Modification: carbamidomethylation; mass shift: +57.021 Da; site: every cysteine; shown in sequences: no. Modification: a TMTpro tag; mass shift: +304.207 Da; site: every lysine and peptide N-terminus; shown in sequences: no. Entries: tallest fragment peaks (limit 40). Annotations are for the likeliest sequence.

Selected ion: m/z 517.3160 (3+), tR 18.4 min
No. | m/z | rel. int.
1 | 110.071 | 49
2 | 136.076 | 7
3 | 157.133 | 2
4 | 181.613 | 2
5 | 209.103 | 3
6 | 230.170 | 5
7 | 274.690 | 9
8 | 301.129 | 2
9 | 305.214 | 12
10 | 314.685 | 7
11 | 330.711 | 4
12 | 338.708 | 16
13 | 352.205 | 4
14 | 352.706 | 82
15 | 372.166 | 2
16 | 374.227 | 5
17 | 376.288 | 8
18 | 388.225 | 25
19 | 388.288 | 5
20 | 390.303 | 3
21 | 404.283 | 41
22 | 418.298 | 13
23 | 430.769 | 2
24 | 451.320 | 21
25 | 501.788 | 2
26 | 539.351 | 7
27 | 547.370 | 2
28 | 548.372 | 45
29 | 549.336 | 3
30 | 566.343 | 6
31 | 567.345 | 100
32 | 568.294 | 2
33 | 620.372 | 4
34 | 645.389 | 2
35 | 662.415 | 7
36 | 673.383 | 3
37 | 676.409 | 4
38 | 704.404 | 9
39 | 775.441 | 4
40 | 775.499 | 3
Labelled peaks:
  451.320 y1 +K
  548.372 y2 +P
  274.690 y2 2+
  662.415 y3 +N
  775.499 y4 +L
  404.283 b1 +V
  567.345 b2 +Y
  704.404 b3 +H
  352.706 b3 2+
  775.441 b4 +A
  388.225 b4 2+
  501.788 b6 2+ +LN
  645.389 y3-NH3
  549.336 b2-H2O
  376.288 a1
  539.351 a2
  676.409 a3
  209.103 internal HA
  301.129 internal YH
  372.166 internal YHA
  110.071 imm. H
  136.076 imm. Y
  305.214 whole tag
Best candidate: VYHALNPK
How sure: firm, 99%
Other candidates: none found
Calculated monoisotopic mass: 1548.9273 Da
Precursor error: -0.8 ppm
Share of listed intensity explained: 84%
Backbone bonds with an ion: 7 of 7
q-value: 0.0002
Protein: Transmembrane protein 248 (TMEM248, Q9NWD8)
Precursor neutral mass: 1548.926 Da
Order not fixed by the main ion series: none

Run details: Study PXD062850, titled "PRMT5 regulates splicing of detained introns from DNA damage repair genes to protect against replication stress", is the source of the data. The biological material was derived from Homo sapiens. Recorded for this sample: material: Merkel cell carcinoma cells. Digestion protease: trypsin. Instrument: Orbitrap Eclipse; fragmentation: HCD.